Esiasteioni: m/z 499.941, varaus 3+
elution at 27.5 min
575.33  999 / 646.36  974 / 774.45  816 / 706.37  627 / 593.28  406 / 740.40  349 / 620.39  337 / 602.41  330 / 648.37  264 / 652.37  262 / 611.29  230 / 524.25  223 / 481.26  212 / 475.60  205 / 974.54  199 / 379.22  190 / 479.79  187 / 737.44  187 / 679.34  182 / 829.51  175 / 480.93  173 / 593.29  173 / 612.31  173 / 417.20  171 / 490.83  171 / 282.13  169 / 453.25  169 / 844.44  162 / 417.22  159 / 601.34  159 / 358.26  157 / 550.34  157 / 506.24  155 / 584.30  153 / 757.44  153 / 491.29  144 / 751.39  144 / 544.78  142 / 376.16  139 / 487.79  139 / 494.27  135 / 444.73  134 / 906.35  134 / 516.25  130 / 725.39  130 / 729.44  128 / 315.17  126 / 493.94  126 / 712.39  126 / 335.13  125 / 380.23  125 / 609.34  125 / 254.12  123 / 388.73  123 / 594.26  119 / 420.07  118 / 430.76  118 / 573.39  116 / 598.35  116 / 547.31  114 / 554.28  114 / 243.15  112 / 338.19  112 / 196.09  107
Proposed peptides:
1. GHSLESIKASIEAR | probable, 90%
Calculated monoisotopic mass: 1496.7947 Da
Intensity explained: 46%
Cleavages seen: 7 of 13
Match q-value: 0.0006
Matched peaks:
575.33  999 = y5 / 646.36  974 = y6 / 774.45  816 = y7 / 706.37  627 = b7-H2O / 593.28  406 = b6-H2O / 740.40  349 = unknown / 620.39  337 = unknown / 602.41  330 = unknown / 648.37  264 = unknown / 652.37  262 = y12++ / 611.29  230 = b6 / 524.25  223 = b5 / 481.26  212 = unknown / 475.60  205 = unknown / 974.54  199 = unknown / 379.22  190 = y7-NH3++ / 479.79  187 = unknown / 737.44  187 = unknown / 679.34  182 = unknown / 829.51  175 = unknown / 480.93  173 = unknown / 593.29  173 = unknown / 612.31  173 = unknown / 417.20  171 = int SLES / 490.83  171 = unknown / 282.13  169 = b3 / 453.25  169 = b9-H2O++ / 844.44  162 = unknown / 417.22  159 = unknown / 601.34  159 = unknown / 358.26  157 = unknown / 550.34  157 = unknown / 506.24  155 = b5-H2O / 584.30  153 = unknown / 757.44  153 = y7-NH3 / 491.29  144 = unknown / 751.39  144 = unknown / 544.78  142 = unknown / 376.16  139 = unknown / 487.79  139 = y9++ / 494.27  135 = prec-NH3+++ / 444.73  134 = unknown / 906.35  134 = unknown / 516.25  130 = unknown / 725.39  130 = unknown / 729.44  128 = unknown / 315.17  126 = y6-NH3++ / 493.94  126 = prec-H2O+++ / 712.39  126 = y13-NH3++ / 335.13  125 = unknown / 380.23  125 = unknown / 609.34  125 = unknown / 254.12  123 = unknown / 388.73  123 = unknown / 594.26  119 = unknown / 420.07  118 = unknown / 430.76  118 = unknown / 573.39  116 = unknown / 598.35  116 = unknown / 547.31  114 = unknown / 554.28  114 = unknown / 243.15  112 = unknown / 338.19  112 = unknown / 196.09  107 = unknown

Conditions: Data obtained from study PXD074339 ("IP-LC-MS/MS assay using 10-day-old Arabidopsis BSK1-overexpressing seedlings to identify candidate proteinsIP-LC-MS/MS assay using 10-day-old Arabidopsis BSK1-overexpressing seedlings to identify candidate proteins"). This one is from Arabidopsis thaliana. Sample details: material: seedlings; time: 10 days; extract: anti-GFP immunoprecipitation. Proteolysis was carried out with trypsin. Fragmentation by CID; spectra measured on timsTOF Pro.